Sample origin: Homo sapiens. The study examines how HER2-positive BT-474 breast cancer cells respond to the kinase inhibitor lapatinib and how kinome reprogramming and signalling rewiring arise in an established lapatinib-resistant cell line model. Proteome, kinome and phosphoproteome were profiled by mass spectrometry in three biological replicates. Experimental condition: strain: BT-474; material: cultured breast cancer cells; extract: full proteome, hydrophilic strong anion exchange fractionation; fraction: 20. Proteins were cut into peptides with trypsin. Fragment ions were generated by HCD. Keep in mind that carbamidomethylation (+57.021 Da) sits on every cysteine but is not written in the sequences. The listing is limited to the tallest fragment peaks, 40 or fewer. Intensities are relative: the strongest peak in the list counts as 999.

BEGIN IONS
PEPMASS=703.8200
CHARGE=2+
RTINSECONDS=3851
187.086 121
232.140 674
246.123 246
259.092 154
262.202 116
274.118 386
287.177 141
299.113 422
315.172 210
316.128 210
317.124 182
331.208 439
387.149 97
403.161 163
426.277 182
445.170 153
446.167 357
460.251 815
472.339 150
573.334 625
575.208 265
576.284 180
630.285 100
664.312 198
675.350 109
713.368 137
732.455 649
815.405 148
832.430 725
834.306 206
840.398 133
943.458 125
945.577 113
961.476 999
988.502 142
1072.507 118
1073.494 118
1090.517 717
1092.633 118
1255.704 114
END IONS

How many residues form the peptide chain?
11 residues.

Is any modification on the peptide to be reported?
Yes, list carbamylation on the N-terminus.

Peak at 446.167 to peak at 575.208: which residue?
The gap amounts to 129.041; the matching residue is glutamate (E) at residue mass 129.043.

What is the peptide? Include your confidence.
(carb)-SWEEQMIEVGR
Match confidence: 0.99

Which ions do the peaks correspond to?
232.140 y2, 331.208 y3, 460.251 y4, 573.334 y5, 832.430 y7, 961.476 y8, 1090.517 y9, 317.124 b2, 446.167 b3, 575.208 b4, 834.306 b6, 815.405 y7-17, 943.458 y8-18, 1072.507 y9-18, 1073.494 y9-17, 630.285 y10-17^2, 299.113 b2-18, 259.092 internal-EE, 316.128 internal-WE, 387.149 internal-EEQ, 445.170 internal-WEE

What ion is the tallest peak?
At m/z 961.476: y8, corresponding to the last 8 residues (EQMIEVGR), charge 1+.

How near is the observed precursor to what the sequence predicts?
m/z calculated: 703.8221. Resulting error: -3.0 ppm.